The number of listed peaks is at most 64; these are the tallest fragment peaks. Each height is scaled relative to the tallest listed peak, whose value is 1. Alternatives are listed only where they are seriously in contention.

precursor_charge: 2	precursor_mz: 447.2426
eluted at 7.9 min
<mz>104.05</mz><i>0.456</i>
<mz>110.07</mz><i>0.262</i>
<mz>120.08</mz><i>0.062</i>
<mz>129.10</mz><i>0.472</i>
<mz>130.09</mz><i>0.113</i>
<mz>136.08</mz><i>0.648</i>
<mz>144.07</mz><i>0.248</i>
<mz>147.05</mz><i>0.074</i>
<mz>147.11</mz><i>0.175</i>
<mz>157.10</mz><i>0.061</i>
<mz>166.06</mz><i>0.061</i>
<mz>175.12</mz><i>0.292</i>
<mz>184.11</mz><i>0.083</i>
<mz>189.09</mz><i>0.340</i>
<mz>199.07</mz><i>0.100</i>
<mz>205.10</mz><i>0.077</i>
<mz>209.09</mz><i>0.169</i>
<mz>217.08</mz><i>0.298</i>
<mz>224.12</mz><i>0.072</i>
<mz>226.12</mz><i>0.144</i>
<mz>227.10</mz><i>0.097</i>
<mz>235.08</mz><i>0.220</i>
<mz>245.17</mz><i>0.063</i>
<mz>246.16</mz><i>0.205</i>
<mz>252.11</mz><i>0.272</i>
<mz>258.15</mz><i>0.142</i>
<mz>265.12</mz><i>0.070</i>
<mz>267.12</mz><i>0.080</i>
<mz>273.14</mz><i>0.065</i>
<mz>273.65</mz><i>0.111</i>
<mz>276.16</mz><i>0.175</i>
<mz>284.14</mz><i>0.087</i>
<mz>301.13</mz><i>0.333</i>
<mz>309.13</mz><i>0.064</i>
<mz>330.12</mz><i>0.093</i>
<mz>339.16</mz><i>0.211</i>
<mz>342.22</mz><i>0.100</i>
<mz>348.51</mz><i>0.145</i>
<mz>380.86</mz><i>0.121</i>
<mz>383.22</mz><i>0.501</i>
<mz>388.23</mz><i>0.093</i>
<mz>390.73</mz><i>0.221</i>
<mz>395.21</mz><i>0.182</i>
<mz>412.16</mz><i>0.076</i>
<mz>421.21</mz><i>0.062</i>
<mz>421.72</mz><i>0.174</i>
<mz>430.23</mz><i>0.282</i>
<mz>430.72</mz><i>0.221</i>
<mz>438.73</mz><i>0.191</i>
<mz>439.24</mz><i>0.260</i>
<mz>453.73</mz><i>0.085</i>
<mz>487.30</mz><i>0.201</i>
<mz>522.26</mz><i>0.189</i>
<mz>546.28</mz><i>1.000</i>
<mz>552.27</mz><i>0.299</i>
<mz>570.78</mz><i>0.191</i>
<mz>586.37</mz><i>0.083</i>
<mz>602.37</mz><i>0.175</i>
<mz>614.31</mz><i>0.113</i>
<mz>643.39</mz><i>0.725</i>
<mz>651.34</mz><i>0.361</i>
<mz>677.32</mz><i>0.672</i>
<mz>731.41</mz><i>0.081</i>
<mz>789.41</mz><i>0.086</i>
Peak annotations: [(147.11, "y1 +K"), (276.16, "y2 +E"), (552.27, "y4 +FE"), (651.34, "y5 +V"), (342.22, "b3 +NKV"), (129.10, "y1-H2O"), (130.09, "y1-NH3"), (258.15, "y2-H2O"), (226.12, "b2-NH3"), (438.73, "p-NH3(2+)"), (120.08, "immonium F")]
Top hit: NKVFEEK
Est. probability: 0.45
Observed mass: 892.471 Da

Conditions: Taxonomy: Desulfofundulus sp. TPOSR. Recorded for this sample: strain: TPOSR (DSM 110707); genome: GCF_011393055.1; material: cells; time: mid-exponential phase. Cleavage enzyme: trypsin. The fragmentation method was HCD, and the measurements were made on Orbitrap Exploris 480.